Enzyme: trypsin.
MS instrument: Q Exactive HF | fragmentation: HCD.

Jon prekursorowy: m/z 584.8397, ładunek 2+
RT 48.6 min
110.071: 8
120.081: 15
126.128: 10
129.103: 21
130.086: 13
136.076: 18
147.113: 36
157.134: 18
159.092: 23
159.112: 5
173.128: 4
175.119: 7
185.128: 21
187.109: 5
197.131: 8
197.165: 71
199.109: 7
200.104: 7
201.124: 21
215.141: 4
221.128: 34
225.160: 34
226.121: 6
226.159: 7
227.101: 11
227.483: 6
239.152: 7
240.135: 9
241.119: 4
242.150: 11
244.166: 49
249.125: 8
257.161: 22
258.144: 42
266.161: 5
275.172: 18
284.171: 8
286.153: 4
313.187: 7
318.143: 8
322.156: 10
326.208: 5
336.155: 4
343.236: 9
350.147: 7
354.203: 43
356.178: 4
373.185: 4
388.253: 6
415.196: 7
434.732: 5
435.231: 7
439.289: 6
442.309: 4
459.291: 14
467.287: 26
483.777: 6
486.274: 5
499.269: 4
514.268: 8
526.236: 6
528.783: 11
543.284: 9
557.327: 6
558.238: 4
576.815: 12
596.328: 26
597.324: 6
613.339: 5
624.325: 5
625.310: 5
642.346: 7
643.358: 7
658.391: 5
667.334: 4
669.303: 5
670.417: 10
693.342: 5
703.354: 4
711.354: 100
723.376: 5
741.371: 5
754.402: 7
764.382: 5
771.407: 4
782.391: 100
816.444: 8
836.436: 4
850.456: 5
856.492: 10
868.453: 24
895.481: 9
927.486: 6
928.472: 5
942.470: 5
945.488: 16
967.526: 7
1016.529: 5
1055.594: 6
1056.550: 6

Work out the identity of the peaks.
147.113 = y1 +K; 244.166 = y2 +P; 343.236 = y3 +V; 442.309 = y4 +V; 557.327 = y5 +N(+0.98); 670.417 = y6 +L; 856.492 = y7 +W; 1055.594 = y9 +AQ; 185.128 = b2 +IA; 313.187 = b3 +Q; 499.269 = b4 +W; 129.103 = y1-H2O; 130.086 = y1-NH3; 326.208 = y3-NH3; 967.526 = y8-NH3; 157.134 = a2; 159.092 = immonium W

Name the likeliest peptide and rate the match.
IAQWLN(+0.98)VVPK
Confidence: very strong, 98%
Other contenders: n/a

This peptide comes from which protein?
Alpha-2-macroglobulin like 1 (A2ML1, F1MB32), residues 170 to 179.

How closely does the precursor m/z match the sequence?
By calculation the m/z is 584.8399, which means an error of -0.3 ppm.